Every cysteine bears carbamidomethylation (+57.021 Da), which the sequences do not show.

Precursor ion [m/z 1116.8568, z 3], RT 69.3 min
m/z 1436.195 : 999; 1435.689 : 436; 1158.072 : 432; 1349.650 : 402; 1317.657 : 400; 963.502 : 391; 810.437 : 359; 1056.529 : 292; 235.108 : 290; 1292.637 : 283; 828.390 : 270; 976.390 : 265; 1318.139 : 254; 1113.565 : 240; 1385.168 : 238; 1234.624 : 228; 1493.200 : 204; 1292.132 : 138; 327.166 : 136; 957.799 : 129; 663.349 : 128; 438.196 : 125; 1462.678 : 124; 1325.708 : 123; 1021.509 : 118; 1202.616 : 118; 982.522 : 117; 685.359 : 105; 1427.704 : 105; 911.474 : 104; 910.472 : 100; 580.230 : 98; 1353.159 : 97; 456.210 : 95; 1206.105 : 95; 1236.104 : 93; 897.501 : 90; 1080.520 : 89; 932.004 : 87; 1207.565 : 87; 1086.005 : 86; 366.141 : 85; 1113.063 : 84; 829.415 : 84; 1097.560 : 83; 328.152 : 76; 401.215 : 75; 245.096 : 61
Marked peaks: b2 (235.108), PM(ox) internal (245.096), y3 (401.215), b5 (580.230), y12++ (663.349), y7 (810.437), y17++ (963.502), y9 (982.522), y19++ (1056.529), y20++ (1113.063), y23-CH4SO++ (1202.616), y22++ (1206.105), y23++ (1234.624), y24++ (1292.132), y24++ 13C (1292.637), y12 (1325.708), y25++ (1349.650), y26-CH4SO++ (1353.159), y26++ (1385.168), y27++ (1435.689), y27++ 13C (1436.195), y28++ (1493.200)
Shortlist: {"AYEDTADDGGELADERPAFPM(ox)VTAPLAQPER": "high, 99%"}
PTMs: oxidation on M21
Elemental formula: C143H218N38O53S
Mass error: +7.0 ppm
Intensity explained: 58%
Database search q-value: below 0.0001
Measured neutral mass: 3347.549 Da
Residues whose order the peaks leave open: A1-Y2, G10-E11, A13-D14, E15-F19, P20-V22, T23-A24, P25-Q28, P29-R31

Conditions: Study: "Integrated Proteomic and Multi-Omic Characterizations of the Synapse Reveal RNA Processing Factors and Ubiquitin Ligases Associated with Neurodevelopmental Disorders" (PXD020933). Species in the dataset: Homo sapiens and Mus musculus. Experimental condition: strain: hiPSC-derived induced neurons; material: induced neurons; time: 3 weeks; extract: postsynaptic density fraction. Protease for the digest: trypsin. How were the spectra acquired? On Q Exactive, using HCD.